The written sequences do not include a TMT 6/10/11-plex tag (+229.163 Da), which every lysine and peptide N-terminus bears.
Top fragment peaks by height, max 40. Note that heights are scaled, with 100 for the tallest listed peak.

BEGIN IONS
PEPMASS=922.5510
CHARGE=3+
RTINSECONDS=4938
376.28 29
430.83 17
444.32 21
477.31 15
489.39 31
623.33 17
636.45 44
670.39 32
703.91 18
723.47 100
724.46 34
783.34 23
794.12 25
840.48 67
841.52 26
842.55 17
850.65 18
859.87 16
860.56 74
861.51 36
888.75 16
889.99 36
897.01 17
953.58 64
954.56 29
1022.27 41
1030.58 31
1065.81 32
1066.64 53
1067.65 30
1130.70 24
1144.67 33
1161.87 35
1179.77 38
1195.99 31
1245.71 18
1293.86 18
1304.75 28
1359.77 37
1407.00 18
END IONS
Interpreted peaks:
376.28,y1+
430.83,y5++
444.32,b2+
477.31,b7++
489.39,y2+
623.33,y9++
636.45,y3+
670.39,b4+
703.91,b11++
723.47,y4+
724.46,y4+ 13C
783.34,b5+
794.12,y12++
840.48,b6+
841.52,b6+ 13C
850.65,y13++
860.56,y5+
861.51,y5+ 13C
897.01,b15++
953.58,b7+ or b16++
1022.27,b17++
1030.58,y7+
1065.81,b18++
1066.64,b8+
1067.65,b8+ 13C
1144.67,y8+
1161.87,y19++
1179.77,b9+
1195.99,b20++
1245.71,y9+
1293.86,b10+
1359.77,y10+
1407.00,b11+
Possible sequences: {"LTPELGLILNLNTNGLHSFLK": "99%"}
Mods: only the fixed ones | Chemical formula: C122[13C]8H215N29[15N]2O34 | Backbone bonds with an ion: 18 of 20 | Taxon: Homo sapiens

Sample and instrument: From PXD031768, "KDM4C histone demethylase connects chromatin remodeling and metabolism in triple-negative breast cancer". The sample analysed here came from Homo sapiens. The sample: extract: KDM4C chromatin immunoprecipitation (RIME). The proteins had been digested by trypsin. The instrument in this experiment was LTQ Orbitrap Velos; ions were fragmented by CID. Fragments were measured at unit resolution, so match them within 0.5 m/z.